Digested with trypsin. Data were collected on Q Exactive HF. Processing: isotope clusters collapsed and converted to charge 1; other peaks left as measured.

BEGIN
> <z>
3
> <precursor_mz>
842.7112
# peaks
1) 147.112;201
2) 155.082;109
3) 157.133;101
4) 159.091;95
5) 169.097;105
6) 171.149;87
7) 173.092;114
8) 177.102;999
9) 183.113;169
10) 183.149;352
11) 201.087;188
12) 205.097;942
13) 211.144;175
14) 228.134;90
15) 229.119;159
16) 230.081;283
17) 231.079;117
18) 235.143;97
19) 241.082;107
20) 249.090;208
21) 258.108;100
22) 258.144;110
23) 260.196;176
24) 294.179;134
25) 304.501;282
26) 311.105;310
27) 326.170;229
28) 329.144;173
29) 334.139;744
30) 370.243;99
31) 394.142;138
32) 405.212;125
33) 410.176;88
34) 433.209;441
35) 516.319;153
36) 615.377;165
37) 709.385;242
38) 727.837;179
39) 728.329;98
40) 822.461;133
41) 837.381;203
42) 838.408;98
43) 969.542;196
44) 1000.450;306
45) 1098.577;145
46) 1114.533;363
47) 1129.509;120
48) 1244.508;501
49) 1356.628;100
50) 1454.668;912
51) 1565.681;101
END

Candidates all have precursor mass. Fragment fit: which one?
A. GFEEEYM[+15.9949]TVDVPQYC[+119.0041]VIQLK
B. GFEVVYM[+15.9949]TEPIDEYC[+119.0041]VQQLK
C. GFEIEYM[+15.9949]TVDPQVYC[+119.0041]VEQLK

B (GFEVVYM[+15.9949]TEPIDEYC[+119.0041]VQQLK).

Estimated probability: 90%
Peaks accounted for: 147.112 [y1] | 177.102 [a2] | 183.149 [int PI-CO] | 205.097 [b2] | 211.144 [int PI] | 228.134 [int VQ] | 229.119 [int EV] | 231.079 [int M[+15.9949]T-H2O] | 249.090 [int M[+15.9949]T] | 260.196 [y2] | 311.105 [int YM[+15.9949]] | 326.170 [int PID] | 334.139 [b3] | 370.243 [y3-H2O] | 405.212 [a4] | 410.176 [int VYM[+15.9949]] | 433.209 [b4] | 516.319 [y4] | 615.377 [y5] | 727.837 [y11++] | 837.381 [y6] | 1000.450 [y7] | 1129.509 [y8] | 1244.508 [y9] | 1454.668 [y11] | 1565.681 [y12-H2O]